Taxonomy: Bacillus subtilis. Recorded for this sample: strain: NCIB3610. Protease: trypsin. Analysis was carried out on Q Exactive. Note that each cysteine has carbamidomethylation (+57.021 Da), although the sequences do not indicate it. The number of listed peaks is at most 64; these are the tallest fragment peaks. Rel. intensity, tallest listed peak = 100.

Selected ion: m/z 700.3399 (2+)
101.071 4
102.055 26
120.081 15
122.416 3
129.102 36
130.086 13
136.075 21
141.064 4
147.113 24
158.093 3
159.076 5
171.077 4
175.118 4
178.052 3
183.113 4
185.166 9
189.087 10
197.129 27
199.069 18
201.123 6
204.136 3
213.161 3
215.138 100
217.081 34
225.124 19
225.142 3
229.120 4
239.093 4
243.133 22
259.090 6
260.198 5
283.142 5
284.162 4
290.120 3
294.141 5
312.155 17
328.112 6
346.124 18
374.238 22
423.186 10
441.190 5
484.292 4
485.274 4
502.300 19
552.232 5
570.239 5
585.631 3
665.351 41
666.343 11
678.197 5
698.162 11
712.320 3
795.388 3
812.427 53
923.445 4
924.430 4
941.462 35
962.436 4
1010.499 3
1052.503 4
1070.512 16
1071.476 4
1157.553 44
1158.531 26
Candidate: ELSEEFYQNLK
Assignment confidence: confident, 99%
Modified residues: none
Formula: C63H94N14O22
Theoretical neutral mass: 1398.6667 Da
Intensity explained: 78%
Bond coverage: 9 of 10
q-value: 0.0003
Source protein: Acetylglutamate kinase (argB, P68729)
Position in protein: 16-26
Species: Bacillus subtilis
Neutral mass: 1398.665 Da
Stretches of unproven order: E1-L2
What each peak is: 147.113 y1; 260.198 y2; 374.238 y3; 502.300 y4; 665.351 y5; 812.427 y6; 941.462 y7; 1070.512 y8; 1157.553 y9; 243.133 b2; 129.102 y1-18; 130.086 y1-17; 485.274 y4-17; 795.388 y6-17; 923.445 y7-18; 924.430 y7-17; 1052.503 y8-18; 225.124 b2-18; 312.155 b3-18; 441.190 b4-18; 570.239 b5-18; 102.055 a1; 215.138 a2; 183.113 internal LS-18; 189.087 internal SE-28; 199.069 internal SE-18; 201.123 internal LS; 217.081 internal SE; 259.090 internal EE; 328.112 internal SEE-18; 346.124 internal SEE; 101.071 immonium Q; 120.081 immonium F; 136.075 immonium Y